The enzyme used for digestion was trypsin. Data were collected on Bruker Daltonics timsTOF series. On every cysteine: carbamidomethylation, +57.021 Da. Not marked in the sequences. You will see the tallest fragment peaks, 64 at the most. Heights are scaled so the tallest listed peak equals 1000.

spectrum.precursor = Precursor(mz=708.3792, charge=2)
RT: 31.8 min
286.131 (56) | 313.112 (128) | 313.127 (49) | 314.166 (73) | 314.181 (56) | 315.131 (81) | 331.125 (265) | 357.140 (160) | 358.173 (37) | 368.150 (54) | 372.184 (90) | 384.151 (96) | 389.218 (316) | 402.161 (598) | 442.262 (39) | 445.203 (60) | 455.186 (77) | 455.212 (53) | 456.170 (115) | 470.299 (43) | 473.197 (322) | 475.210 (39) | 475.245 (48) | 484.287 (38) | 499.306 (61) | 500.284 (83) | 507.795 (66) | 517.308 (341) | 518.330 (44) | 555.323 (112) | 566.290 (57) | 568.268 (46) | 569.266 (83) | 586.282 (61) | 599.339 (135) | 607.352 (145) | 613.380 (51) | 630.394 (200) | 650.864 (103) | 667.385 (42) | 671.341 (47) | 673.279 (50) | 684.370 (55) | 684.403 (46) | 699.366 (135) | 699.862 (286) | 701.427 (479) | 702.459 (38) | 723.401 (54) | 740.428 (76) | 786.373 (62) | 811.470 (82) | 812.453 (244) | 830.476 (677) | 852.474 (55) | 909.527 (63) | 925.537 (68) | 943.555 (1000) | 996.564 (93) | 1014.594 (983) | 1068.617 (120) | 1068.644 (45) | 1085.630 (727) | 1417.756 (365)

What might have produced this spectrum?
DSQAAIEALKNQK
Est. probability: 0.99
Also possible: -

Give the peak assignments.
389.218 y_3 +NQK | 517.308 y_4 +K | 630.394 y_5 +L | 701.427 y_6 +A | 830.476 y_7 +E | 943.555 y_8 +I | 1014.594 y_9 +A | 507.795 y_9++ | 1085.630 y_10 +A | 607.352 y_11++ +Q | 650.864 y_12++ +S | 331.125 b_3 +DSQ | 402.161 b_4 +A | 473.197 b_5 +A | 586.282 b_6 +I | 372.184 y_3-NH3 | 500.284 y_4-NH3 | 684.403 y_6-NH3 | 812.453 y_7-H2O | 925.537 y_8-H2O | 313.112 b_3-H2O | 384.151 b_4-H2O | 455.186 b_5-H2O | 456.170 b_5-NH3 | 568.268 b_6-H2O | 445.203 a_5 | 699.366 precursor-H2O++ | 699.862 precursor-NH3++ | 358.173 int(SQAA) | 442.262 int(EALK) | 484.287 int(LKNQ)

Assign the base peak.
That peak, m/z 943.555, is y_8: the last 8 residues (IEALKNQK), charge 1+.

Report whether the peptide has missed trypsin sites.
1 in total, after K10.

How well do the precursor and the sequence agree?
From the calculated m/z, 708.3781, an error of +1.6 ppm follows.